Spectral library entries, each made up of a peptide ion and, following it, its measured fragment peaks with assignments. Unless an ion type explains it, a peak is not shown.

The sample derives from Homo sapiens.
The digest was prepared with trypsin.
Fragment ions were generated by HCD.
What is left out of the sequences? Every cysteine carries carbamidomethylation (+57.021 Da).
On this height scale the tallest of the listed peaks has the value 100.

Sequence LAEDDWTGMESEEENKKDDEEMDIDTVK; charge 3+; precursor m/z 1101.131
129.102 [8] (y_1-18)
130.086 [9] (y_1-17)
147.112 [17] (y_1)
157.133 [38] (a_2)
159.092 [14] (Imm-W)
185.128 [53] (b_2)
201.086 [12] (int AE)
314.170 [15] (b_3)
316.112 [12] (int AED)
342.092 [15] (int EDD-18)
347.227 [32] (y_3)
360.102 [19] (int EDD)
417.140 [9] (int DDW)
429.196 [20] (b_4)
431.139 [15] (int AEDD)
462.254 [21] (y_4)
518.184 [10] (int DDWT)
544.225 [29] (b_5)
575.337 [41] (y_5)
690.369 [15] (y_6)
702.307 [19] (a_6)
719.320 [11] (y_12^2+)
730.300 [15] (b_6)
813.335 [9] (b_7-18)
821.400 [9] (y_7)
831.355 [13] (b_7)
969.432 [8] (y_16^2+)
969.927 [11] (y_16^2+ M+1)
996.749 [9] (y_25^3+)
1039.757 [18] (y_26^3+)
1068.970 [8] (y_18-17^2+)
1077.472 [34] (y_18^2+)
1079.480 [23] (y_9)
1095.132 [22] (precursor-18^3+)
1132.979 [12] (y_19-18^2+)
1141.986 [32] (y_19^2+)
1194.516 [13] (y_10)
1207.519 [14] (y_20^2+)
1227.016 [12] (y_21-18^2+)
1236.027 [100] (y_21^2+)
1277.550 [10] (y_22-18^2+)
1278.030 [19] (y_22-17^2+)
1286.556 [76] (y_22^2+)
1309.538 [25] (y_11)
1364.029 [10] (b_23^2+)
1371.089 [9] (y_23-17^2+)
1379.586 [42] (y_23^2+)
1437.108 [23] (y_24^2+)
1494.603 [21] (y_25^2+)
1550.622 [10] (y_26-17^2+)
1559.141 [16] (y_26^2+)
Estimated confidence: 0.99